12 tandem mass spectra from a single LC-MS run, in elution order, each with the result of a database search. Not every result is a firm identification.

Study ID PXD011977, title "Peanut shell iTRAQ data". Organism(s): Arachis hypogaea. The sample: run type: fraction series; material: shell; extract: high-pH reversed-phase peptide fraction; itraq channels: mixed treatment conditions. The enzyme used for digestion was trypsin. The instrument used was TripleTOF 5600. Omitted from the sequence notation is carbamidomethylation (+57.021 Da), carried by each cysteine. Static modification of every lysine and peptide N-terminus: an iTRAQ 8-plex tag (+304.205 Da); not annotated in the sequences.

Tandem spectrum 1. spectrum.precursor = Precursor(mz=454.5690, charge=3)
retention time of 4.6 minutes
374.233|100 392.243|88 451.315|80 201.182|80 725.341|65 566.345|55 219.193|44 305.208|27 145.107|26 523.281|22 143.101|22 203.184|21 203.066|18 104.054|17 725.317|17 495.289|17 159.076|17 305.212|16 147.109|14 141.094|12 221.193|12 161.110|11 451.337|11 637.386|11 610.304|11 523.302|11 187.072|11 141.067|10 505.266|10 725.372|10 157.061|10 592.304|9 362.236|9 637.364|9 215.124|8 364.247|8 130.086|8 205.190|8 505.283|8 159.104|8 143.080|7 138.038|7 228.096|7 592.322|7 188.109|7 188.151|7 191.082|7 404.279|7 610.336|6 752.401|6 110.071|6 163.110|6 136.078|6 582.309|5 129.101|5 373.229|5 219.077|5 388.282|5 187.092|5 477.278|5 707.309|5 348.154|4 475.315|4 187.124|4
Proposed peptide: SMSDADK
Estimated confidence: probable, 95%
Modifications: only the fixed ones | Chemical formula: C42[13C]14H96N14[15N]2O20S | Order not shown by the fragments: none
Peak assignments:
104.054	imm. M
305.212	whole tag
364.247	a1
392.243	b1
451.315	y1
495.289	a2
505.266	b2-H2O
523.281	b2
566.345	y2
582.309	a3
592.304	b3-H2O
610.304	b3
637.386	y3
725.341	b4
752.401	y4

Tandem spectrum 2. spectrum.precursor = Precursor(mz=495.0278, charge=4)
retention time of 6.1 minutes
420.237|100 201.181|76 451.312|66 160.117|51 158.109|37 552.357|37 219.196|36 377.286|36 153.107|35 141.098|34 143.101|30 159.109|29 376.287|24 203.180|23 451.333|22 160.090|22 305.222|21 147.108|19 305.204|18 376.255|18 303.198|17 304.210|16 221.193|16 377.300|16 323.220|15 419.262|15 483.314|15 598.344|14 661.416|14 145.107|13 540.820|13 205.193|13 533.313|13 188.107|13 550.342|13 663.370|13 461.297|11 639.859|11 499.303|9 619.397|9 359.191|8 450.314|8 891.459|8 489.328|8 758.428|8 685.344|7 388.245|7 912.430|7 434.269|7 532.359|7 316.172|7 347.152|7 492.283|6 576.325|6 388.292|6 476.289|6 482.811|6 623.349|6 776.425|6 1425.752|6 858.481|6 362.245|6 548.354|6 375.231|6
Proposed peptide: DLKDDTETK
Estimated confidence: probable, 90%
Modifications: only the fixed ones | Chemical formula: C64[13C]21H145N20[15N]3O29 | Protein's organism: Arachis hypogaea | Order not shown by the fragments: T6-E7
Peak assignments:
420.237	b1
451.312	y1
483.314	b3 2+
533.313	b2
540.820	b4 2+
552.357	y2
598.344	b5 2+
639.859	b6-H2O 2+
1425.752	b7

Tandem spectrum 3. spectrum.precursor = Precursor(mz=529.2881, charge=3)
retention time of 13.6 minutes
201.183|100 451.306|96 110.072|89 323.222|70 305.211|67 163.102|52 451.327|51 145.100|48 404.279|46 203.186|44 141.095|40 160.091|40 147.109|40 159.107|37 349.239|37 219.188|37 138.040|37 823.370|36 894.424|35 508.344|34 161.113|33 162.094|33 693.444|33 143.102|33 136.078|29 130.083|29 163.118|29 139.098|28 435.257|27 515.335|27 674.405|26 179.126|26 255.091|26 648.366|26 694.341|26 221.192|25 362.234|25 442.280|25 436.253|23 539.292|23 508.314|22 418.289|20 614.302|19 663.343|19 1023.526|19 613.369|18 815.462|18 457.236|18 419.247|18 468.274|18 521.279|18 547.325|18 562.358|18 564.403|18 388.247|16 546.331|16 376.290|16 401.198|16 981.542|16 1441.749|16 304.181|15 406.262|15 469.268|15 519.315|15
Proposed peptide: MEEEAQLK
Estimated confidence: probable, 85%
Other candidates: something else (unlikely, 15%)
Modifications: only the fixed ones | Chemical formula: C54[13C]14H116N16[15N]2O22S | Order not shown by the fragments: none
Peak assignments:
305.211	whole tag
436.253	b1
451.327	y1
564.403	y2
694.341	b3
823.370	b4
894.424	b5

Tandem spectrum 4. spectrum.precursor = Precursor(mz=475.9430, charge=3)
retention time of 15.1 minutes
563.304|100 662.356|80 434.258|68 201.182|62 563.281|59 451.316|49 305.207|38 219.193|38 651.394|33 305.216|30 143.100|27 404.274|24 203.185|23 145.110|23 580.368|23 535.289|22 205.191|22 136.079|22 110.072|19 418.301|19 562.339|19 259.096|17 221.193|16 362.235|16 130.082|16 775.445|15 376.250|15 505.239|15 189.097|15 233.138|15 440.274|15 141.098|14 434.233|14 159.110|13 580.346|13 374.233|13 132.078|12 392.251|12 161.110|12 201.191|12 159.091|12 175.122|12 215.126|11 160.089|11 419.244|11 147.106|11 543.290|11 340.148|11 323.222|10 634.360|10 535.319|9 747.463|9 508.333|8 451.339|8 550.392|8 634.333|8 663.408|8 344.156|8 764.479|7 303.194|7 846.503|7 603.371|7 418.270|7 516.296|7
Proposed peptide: EEVLAEK
Estimated confidence: probable, 90%
Modifications: only the fixed ones | Chemical formula: C49[13C]14H108N14[15N]2O20 | Order not shown by the fragments: none
Peak assignments:
374.233	y4-NH3 2+
434.258	b1
451.316	y1
563.304	b2
580.368	y2
634.360	a3
651.394	y3
662.356	b3
747.463	y4-NH3
764.479	y4
775.445	b4
846.503	b5

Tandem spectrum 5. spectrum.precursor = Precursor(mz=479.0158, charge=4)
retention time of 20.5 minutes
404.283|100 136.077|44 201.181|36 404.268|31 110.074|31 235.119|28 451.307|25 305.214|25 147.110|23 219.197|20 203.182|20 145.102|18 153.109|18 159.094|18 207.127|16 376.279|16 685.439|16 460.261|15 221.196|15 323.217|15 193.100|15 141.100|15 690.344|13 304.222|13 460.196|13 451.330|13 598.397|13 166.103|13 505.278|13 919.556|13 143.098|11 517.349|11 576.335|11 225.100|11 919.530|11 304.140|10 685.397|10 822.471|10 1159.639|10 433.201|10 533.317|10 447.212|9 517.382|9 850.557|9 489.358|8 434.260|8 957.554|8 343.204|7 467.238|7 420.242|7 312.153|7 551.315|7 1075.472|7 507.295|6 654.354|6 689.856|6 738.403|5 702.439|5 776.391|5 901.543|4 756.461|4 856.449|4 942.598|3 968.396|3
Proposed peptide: VIQGYEPHSFK
Estimated confidence: possible, 45%
Other candidates: something else (possible, 55%)
Peak assignments:
110.074	imm. H
136.077	imm. Y
305.214	whole tag
376.279	a1
404.283	b1
460.261	y5 2+
598.397	y2
689.856	y9-H2O 2+
690.344	y9-NH3 2+
702.439	b4
822.471	y4
919.530	y5

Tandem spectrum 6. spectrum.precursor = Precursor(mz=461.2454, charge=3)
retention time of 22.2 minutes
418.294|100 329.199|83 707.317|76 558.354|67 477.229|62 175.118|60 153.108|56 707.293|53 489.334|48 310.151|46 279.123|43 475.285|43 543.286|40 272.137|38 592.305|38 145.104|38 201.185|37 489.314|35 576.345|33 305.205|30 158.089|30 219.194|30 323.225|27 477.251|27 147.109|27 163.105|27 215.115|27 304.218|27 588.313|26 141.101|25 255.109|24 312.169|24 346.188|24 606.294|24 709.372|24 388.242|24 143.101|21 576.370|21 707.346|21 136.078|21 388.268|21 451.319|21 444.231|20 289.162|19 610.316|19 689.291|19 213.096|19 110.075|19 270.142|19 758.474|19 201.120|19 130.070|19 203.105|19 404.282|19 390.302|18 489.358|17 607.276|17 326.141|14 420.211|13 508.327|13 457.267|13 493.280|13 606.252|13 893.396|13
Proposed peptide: LASVTEGMNR
Estimated confidence: probable, 95%
Modifications: only the fixed ones | Chemical formula: C50[13C]7H100N17[15N]O19S | Protein's organism: Arachis hypogaea | Order not shown by the fragments: T5-E6, G7-M8
Peak assignments:
175.118	y1
272.137	y2-NH3
289.162	y2
390.302	a1
418.294	b1
477.229	y4
489.334	b2
558.354	b3-H2O
576.370	b3
689.291	y6-H2O
707.317	y6
758.474	b5-H2O

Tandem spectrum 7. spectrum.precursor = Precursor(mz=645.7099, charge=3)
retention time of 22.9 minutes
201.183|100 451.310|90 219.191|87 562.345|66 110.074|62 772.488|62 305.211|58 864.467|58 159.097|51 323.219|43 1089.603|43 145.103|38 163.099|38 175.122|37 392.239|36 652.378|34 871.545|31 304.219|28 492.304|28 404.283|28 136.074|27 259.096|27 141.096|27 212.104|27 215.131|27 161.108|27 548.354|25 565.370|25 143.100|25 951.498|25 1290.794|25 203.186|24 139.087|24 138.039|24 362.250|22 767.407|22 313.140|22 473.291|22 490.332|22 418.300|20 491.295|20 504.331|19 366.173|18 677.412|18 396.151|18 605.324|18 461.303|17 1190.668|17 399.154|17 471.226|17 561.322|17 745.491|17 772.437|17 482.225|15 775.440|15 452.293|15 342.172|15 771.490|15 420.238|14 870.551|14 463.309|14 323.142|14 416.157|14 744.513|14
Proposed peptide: SVAPLVLSPDSNK
Estimated confidence: confident, 98%
Modifications: only the fixed ones | Chemical formula: C72[13C]14H147N21[15N]2O26 | Order not shown by the fragments: V2-A3, P4-L5
Peak assignments:
305.211	whole tag
392.239	b1
451.310	y1
463.309	a2
473.291	b2-H2O
562.345	b3
565.370	y2
652.378	y3
767.407	y4
772.437	y12 2+
772.488	b5
864.467	y5
871.545	b6
951.498	y6

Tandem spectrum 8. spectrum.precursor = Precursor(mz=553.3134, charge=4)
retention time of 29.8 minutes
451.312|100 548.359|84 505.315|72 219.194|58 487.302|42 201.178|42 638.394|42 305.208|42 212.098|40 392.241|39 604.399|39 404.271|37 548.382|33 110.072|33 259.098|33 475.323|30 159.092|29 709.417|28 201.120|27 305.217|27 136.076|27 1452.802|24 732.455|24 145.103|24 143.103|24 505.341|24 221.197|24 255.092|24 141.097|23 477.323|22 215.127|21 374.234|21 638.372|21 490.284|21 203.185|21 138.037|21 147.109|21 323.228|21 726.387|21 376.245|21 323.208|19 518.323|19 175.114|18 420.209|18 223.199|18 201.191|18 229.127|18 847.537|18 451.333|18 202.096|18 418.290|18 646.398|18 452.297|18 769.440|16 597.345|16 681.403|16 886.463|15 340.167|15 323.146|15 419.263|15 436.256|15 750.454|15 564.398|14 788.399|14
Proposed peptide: unassigned

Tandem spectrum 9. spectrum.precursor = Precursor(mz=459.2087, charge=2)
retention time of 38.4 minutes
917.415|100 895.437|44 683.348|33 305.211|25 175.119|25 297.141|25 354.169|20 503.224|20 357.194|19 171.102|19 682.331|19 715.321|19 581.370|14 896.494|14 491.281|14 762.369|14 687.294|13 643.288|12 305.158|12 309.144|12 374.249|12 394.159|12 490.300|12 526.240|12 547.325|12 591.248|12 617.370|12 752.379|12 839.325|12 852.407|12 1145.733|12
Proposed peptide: none found

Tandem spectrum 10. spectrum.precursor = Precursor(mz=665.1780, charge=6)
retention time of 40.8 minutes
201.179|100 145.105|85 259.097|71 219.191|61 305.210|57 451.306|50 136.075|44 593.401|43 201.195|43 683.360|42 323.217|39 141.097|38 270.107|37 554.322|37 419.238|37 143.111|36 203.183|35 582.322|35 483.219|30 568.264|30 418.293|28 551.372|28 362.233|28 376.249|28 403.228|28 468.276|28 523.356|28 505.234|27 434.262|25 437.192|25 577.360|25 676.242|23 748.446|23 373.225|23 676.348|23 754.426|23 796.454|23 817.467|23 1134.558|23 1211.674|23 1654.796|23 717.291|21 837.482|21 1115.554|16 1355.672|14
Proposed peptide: none found

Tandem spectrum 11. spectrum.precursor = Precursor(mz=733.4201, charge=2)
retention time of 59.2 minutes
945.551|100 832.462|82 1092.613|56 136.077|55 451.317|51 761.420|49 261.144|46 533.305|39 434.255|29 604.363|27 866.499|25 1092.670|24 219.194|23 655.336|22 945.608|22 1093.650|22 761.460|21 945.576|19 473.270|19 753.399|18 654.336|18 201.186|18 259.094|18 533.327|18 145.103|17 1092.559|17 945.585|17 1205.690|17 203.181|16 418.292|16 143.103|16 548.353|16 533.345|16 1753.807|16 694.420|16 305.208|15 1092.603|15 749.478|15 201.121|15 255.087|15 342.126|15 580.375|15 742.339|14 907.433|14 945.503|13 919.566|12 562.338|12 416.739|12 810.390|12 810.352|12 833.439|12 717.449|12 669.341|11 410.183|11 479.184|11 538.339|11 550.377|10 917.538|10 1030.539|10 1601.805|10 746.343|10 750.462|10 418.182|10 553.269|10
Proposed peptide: EVLDAIFIIE
Estimated confidence: probable, 90%
Modifications: only the fixed ones | Chemical formula: C62[13C]7H112N13[15N]O20 | Protein's organism: Arachis hypogaea | Order not shown by the fragments: L3-D4, I9-E10
Peak assignments:
261.144	y2
305.208	whole tag
434.255	b1
533.327	b2
761.420	b4
832.462	b5
945.551	b6
1092.613	b7
1205.690	b8

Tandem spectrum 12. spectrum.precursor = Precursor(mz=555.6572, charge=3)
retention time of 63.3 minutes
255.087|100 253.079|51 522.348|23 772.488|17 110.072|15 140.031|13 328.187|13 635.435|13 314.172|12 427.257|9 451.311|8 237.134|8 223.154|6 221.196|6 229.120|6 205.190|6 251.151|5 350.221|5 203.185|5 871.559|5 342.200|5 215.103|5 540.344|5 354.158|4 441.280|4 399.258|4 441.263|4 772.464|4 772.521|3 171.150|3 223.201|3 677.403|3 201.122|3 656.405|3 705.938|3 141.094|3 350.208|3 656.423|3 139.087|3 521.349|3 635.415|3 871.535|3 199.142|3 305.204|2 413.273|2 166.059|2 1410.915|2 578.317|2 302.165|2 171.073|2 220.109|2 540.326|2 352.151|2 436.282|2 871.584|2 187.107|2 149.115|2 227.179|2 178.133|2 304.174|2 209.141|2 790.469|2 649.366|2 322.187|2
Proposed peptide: LQEPEEIAK
Estimated confidence: unlikely, 35%
Other candidates: something else (likely, 65%)
Peak assignments:
451.311	y1
522.348	y2
635.435	y3
772.464	b4